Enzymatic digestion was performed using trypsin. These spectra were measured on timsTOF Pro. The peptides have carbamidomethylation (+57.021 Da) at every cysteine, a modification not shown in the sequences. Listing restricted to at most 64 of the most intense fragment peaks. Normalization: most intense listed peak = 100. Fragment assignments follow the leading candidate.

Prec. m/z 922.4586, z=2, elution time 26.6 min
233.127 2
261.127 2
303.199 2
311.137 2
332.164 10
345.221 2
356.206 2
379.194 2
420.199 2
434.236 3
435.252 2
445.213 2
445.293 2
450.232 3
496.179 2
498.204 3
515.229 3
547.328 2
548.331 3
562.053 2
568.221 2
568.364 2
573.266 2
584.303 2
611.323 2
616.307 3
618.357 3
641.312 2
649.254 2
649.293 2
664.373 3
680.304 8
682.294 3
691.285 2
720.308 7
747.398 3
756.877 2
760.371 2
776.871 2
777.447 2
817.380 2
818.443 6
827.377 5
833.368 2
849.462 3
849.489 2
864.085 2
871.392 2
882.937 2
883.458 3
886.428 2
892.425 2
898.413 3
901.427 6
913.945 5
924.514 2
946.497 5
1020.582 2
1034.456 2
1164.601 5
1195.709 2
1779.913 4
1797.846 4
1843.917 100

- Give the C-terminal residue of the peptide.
  K, lysine.

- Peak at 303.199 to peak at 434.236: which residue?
  The two peaks differ by 131.037; this matches methionine (M), residue mass 131.040.

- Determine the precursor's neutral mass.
  The expression (m/z − 1.00728) × 2 evaluates to 1842.903 Da.

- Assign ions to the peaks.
  303.199 [y3], 434.236 [y4], 547.328 [y5], 618.357 [y6], 747.398 [y7], 818.443 [y8], 946.497 [y9], 1164.601 [y11], 756.877 [y14^2], 261.127 [b2], 332.164 [b3], 680.304 [b6], 827.377 [b7], 898.413 [b8], 515.229 [b5-H2O], 616.307 [b6-CH4SO], 233.127 [a2], 913.945 [p-NH3^2], 445.213 [internal EALM]

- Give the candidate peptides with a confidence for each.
  M(ox)LASNFFAQAEALMVGK
Conf.: 99%

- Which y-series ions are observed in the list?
  y3, y4, y5, y6, y7, y8, y9, y11 and y14.

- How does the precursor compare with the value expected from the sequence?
  The calculated value is m/z 922.4577, and the resulting error is +1.0 ppm.

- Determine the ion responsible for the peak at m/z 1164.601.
  The peak at m/z 1164.601 comes from y11, that is, the last 11 residues (FAQAEALMVGK), charge 1+.

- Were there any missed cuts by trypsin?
  No, none.